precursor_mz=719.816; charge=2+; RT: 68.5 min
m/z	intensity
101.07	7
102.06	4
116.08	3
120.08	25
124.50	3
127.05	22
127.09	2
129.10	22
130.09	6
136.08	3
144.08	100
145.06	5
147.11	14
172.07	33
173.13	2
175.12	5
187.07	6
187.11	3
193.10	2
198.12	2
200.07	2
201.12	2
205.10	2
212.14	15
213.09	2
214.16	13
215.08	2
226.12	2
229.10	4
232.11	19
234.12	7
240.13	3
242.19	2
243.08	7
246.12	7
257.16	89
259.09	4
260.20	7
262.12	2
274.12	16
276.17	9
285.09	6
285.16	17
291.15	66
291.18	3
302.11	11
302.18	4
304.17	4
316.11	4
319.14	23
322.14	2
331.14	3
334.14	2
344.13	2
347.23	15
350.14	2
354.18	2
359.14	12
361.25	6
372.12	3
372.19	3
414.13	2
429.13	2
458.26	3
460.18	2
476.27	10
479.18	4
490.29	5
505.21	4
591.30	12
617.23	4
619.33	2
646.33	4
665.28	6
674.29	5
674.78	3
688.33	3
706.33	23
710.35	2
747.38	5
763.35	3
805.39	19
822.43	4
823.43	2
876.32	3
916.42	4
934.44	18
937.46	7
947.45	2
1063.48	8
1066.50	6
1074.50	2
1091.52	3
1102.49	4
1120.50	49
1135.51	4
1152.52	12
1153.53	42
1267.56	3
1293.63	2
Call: (+57.02)-NFGEEVDDESLK (70%)
Fragment ions: a1 (144.08) | a2 (291.15) | y10 (1120.50) | b1 (172.07) | imm(F) (120.08) | y6 (706.33) | b2 (319.14) | y1-H2O (129.10) | y7 (805.39) | y8 (934.44) | y3 (347.23) | y1 (147.11) | b3-NH3 (359.14) | y5 (591.30) | b2-NH3 (302.11) | y4 (476.27) | y9 (1063.48) | y2 (260.20) | int. GE (187.07) | y1-NH3 (130.09) | y10-H2O (1102.49) | int. GEE (316.11) | y8-H2O (916.42) | imm(E) (102.06) | b4 (505.21) | int. EE (259.09) | y11 (1267.56) | y4-H2O (458.26) | int. SL (201.12) | int. SL-CO (173.13) | y2-H2O (242.19) | int. FG (205.10)

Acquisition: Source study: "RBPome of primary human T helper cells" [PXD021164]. Material from Homo sapiens was analysed. The sample: material: CD4+ T helper cells (TH0 culture); treatment: UV crosslinking; extract: oligo-dT RNA interactome capture eluate, RNase treated. Peptides were generated by digestion with trypsin. Instrument: Q Exactive HF (fragmentation by HCD).